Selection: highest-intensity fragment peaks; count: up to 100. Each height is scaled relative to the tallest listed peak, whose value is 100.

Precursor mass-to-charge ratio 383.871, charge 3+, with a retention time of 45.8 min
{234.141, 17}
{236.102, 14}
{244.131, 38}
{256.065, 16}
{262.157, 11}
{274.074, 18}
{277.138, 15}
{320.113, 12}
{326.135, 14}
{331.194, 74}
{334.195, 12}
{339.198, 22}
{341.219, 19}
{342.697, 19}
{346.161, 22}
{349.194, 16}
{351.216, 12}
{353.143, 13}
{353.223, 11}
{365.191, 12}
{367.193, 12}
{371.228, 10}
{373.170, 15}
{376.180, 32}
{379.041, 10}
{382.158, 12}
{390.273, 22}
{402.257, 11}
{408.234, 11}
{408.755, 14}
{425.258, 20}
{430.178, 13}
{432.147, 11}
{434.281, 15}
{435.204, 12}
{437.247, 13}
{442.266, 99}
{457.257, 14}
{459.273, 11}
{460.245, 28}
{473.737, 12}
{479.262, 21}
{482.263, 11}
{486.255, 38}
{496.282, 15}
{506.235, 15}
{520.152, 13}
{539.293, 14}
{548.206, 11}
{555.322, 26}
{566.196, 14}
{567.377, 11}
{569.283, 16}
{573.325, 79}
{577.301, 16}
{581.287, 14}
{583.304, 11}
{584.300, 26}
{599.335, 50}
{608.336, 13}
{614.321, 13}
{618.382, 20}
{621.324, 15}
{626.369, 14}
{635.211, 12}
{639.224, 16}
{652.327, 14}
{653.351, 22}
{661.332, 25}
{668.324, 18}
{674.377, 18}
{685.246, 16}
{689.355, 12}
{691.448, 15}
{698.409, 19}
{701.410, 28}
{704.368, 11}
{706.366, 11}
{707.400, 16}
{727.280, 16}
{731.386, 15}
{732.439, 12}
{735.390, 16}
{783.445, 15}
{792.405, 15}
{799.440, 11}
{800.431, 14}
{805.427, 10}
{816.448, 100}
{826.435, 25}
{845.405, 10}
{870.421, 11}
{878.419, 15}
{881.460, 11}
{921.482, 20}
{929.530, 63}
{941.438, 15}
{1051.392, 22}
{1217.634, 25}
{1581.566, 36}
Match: GYLDKLEPSK
Estimated confidence: 90%
Modifications: none
Elemental formula: C52H84N12O17
Calculated mass: 1148.6077 Da
Bonds covered: 7 of 9
From protein: ATP synthase F(1) complex subunit alpha, mitochondrial (ATP5F1A, P25705)
Protein positions: 494-503
Taxon: Homo sapiens
Observed mass: 1148.591 Da
Stretches of unproven order: G1-Y2, S9-K10
Interpreted peaks: {"y2": 234.141, "y3": 331.194, "y6-NH3^2": 342.697, "y6^2": 351.216, "internal-KLE": 371.228, "y4": 460.245, "internal-DKLE": 486.255, "y5-H2O": 555.322, "y5": 573.325, "b5": 577.301, "y6": 701.410, "y7": 816.448, "y8": 929.530}

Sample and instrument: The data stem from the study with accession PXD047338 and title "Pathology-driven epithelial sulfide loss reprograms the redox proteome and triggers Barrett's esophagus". Sample source (organism): Homo sapiens. Experimental condition: material: esophageal biopsy. The enzyme used for digestion was trypsin. Analysis was carried out on timsTOF Pro 2.